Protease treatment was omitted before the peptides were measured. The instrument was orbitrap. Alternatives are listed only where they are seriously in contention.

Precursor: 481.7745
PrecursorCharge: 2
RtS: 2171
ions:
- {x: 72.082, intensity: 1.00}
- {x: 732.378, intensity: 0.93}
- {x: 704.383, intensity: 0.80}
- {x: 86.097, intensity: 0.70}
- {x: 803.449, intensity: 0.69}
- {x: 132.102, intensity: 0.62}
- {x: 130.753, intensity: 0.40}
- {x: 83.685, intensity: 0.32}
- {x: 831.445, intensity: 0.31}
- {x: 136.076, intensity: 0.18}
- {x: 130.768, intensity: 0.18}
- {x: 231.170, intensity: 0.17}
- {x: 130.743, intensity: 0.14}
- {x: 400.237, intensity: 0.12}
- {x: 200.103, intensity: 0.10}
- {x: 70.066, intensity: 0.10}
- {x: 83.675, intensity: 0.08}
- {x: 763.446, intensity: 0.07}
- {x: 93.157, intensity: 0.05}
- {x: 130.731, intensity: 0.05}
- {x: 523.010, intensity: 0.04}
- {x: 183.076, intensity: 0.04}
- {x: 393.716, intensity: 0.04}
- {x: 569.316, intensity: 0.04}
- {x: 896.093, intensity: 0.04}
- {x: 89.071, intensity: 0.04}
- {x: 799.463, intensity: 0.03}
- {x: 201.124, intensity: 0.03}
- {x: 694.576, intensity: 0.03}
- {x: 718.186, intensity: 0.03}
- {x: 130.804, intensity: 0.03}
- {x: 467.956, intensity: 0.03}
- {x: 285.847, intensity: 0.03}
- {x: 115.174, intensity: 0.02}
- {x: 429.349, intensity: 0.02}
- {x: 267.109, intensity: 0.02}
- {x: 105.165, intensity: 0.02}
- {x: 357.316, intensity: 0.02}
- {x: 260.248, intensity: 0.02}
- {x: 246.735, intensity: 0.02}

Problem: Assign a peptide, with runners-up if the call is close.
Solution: AQVRGGYVL, probability 98%

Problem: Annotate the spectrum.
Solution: imm V (72.082) | b7 (732.378) | a7 (704.383) | imm L/I (86.097) | a8 (803.449) | y1 (132.102) | b8 (831.445) | imm Y (136.076) | y2 (231.170) | b2 (200.103) | y7 (763.446) | b2-NH3 (183.076) | b6 (569.316)

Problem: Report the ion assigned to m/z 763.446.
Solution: The peak at m/z 763.446 belongs to y7, i.e. the last 7 residues (VRGGYVL), charge 1+.

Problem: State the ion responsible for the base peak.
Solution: The signal at m/z 72.082 is annotated imm V: the immonium ion of valine.

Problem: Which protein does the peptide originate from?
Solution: Alanine--tRNA ligase, cytoplasmic (AARS1, P49588), residues 566 to 574.

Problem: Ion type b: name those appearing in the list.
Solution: b2, b6, b7 and b8.